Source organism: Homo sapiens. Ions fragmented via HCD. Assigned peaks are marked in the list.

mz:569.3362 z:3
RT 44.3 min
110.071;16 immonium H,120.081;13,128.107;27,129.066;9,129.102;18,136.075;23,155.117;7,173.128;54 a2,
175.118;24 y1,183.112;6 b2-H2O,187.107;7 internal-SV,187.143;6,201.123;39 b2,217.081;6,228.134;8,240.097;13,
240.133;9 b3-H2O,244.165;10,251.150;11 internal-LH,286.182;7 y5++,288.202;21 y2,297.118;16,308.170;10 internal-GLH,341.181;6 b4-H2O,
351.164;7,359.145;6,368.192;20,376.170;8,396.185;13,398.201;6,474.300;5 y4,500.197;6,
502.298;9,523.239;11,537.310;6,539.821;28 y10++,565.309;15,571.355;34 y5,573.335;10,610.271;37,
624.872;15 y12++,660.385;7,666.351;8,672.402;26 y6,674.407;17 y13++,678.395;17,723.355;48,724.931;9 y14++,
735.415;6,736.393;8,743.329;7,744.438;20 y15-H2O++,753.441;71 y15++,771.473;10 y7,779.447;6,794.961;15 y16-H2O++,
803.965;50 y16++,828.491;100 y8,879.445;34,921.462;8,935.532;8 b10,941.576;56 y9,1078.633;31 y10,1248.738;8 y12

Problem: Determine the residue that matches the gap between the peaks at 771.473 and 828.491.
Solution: The step is 57.018; glycine (G) has residue mass 57.021 and matches it.

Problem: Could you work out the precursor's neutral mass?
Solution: 1704.987 Da, i.e. (m/z − 1.00728) × 3.

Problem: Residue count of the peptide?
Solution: Residue count: 17.

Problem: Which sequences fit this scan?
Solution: VTGTVGLHLGVTPSVIR [near certain]

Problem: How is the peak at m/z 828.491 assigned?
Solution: Identity of m/z 828.491: y8 - the last 8 residues (GVTPSVIR), charge 1+.

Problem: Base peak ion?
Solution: You are looking at y8 at m/z 828.491, which corresponds to the last 8 residues (GVTPSVIR), charge 1+.

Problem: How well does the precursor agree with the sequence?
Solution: The error is -1.1 ppm, given a calculated m/z of 569.3368.